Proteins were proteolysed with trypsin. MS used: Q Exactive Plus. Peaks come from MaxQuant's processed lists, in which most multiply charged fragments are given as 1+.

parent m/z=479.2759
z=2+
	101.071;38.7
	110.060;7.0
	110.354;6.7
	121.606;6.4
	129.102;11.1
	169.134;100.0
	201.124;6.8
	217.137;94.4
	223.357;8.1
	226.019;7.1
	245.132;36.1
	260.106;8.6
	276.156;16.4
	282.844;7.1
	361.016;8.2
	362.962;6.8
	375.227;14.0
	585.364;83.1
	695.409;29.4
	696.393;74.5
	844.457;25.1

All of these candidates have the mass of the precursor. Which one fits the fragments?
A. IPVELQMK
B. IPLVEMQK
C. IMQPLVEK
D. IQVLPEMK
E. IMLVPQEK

It is C, IMQPLVEK.

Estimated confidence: 99%
Ions assigned:
- 101.071: immonium Q
- 129.102: y1-H2O
- 217.137: a2
- 245.132: b2
- 260.106: MQ internal
- 276.156: y2
- 375.227: y3
- 585.364: y5
- 695.409: y6-H2O
- 696.393: y6-NH3
- 844.457: y7